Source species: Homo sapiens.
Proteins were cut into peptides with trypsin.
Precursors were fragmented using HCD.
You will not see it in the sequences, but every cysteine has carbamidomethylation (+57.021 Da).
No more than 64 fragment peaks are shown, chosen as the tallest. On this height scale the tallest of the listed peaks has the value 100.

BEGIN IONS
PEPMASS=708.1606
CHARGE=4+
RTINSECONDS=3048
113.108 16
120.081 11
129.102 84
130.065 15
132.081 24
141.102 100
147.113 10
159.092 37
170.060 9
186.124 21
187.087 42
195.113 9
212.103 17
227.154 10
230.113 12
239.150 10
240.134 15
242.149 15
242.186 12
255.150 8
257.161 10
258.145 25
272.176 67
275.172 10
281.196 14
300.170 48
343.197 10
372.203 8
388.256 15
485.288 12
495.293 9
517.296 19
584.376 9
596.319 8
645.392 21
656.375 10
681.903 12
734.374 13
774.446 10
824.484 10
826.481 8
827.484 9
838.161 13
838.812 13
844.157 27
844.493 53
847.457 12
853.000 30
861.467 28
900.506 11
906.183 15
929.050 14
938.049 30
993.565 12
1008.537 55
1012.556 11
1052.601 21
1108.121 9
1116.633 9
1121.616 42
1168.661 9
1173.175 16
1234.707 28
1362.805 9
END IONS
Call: LWGKLQTQGLGTALKILFSEKEIQK
Confidence in the match: confident
Other contenders: none
Chemical formula: C131H217N33O36; Error: -1.1 ppm; Source protein: ERO1-like protein beta (ERO1B, Q86YB8); Residues: 398-422; Residues the ladder does not order: G3-K4, T12-L14, S19-E20
Peak labels: 147.11 is y1; 275.17 is y2; 388.26 is y3; 517.30 is y4; 645.39 is y5; 861.47 is y7; 1008.54 is y8; 1121.62 is y9; 1234.71 is y10; 1362.81 is y11; 681.90 is y11++; 824.48 is y14++; 853.00 is y15++; 938.05 is y17++; 1052.60 is y19++; 1116.63 is y20++; 1173.18 is y21++; 844.16 is y23+++; 906.18 is y24+++; 300.17 is b2; 485.29 is b4; 827.48 is b7; 1012.56 is b9; 129.10 is y1-H2O; 257.16 is y2-H2O; 258.15 is y2-NH3; 844.49 is y15-NH3++; 929.05 is y17-H2O++; 993.57 is y18-NH3++; 1108.12 is y20-NH3++; 272.18 is a2; 186.12 is int(GK); 212.10 is int(QT-H2O); 230.11 is int(QT); 242.15 is int(LQ); 242.19 is int(KL); 343.20 is int(LQT); 372.20 is int(WGK); 120.08 is immonium F; 159.09 is immonium W